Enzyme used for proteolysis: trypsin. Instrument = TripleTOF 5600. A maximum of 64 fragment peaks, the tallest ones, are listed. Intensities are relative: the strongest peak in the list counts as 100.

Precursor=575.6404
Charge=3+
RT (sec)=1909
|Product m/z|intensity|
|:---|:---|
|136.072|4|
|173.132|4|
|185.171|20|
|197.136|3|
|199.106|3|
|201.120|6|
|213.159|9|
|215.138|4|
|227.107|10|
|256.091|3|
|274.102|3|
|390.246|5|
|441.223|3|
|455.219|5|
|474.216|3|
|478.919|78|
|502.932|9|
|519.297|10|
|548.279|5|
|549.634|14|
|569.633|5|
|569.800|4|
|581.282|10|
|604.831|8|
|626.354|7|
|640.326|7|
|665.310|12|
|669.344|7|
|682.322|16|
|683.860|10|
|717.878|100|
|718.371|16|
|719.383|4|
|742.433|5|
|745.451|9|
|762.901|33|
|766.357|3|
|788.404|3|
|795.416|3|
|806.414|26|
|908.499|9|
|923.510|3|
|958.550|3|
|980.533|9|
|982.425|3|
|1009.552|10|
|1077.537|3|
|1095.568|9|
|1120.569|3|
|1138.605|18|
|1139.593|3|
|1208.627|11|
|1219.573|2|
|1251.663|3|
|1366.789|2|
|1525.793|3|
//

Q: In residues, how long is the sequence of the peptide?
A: Number of residues: 15.

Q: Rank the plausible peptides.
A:
1. LSSADIETYLLEKSR (confidence 0.99)

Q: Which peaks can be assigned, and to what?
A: 390.246 y3 | 519.297 y4 | 745.451 y6 | 1009.552 y8 | 1138.605 y9 | 569.800 y9++ | 626.354 y10++ | 683.860 y11++ | 719.383 y12++ | 762.901 y13++ | 806.414 y14++ | 201.120 b2 | 474.216 b5 | 569.633 precursor-H2O+++ | 256.091 SAD-H2O internal | 274.102 SAD internal

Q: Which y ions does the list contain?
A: y3, y4, y6, y8, y9, y10, y11, y12, y13 and y14.